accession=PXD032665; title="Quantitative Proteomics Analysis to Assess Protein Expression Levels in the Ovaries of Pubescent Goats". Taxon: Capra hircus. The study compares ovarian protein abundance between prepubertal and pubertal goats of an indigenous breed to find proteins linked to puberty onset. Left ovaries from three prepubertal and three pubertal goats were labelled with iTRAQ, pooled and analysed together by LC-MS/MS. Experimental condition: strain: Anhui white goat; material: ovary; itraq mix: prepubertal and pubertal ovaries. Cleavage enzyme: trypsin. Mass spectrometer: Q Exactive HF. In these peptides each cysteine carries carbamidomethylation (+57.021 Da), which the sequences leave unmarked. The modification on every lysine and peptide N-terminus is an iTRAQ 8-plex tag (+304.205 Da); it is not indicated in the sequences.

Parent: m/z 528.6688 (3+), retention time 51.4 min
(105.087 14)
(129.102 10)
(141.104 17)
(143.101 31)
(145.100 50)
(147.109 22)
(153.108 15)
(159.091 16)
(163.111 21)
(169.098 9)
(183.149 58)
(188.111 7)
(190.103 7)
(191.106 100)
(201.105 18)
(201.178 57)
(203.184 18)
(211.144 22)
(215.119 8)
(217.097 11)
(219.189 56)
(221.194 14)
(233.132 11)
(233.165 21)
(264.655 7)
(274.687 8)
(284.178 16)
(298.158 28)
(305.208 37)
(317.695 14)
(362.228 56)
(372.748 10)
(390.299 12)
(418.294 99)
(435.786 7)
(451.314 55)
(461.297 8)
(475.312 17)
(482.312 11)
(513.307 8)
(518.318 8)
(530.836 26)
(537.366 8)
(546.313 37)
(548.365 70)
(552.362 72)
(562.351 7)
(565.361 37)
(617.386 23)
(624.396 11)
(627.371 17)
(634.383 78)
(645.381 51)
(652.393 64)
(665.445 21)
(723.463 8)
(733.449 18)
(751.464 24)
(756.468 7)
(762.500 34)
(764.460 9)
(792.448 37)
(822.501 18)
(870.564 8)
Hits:
  IFSVAPLTK, 0.99
PTMs: only the fixed ones | Formula: C61[13C]14H126N16[15N]2O18 | Error: -3.9 ppm | Share of listed intensity explained: 36% | Bond coverage: 8 of 8 | Stretches of unproven order: none
Fragment assignments: 451.314 (y1), 552.362 (y2), 665.445 (y3), 762.500 (y4), 418.294 (b1), 565.361 (b2), 652.393 (b3), 751.464 (b4), 822.501 (b5), 372.748 (y4-H2O²⁺), 634.383 (b3-H2O), 733.449 (b4-H2O), 390.299 (a1), 537.366 (a2), 624.396 (a3), 723.463 (a4), 305.208 (tag ion)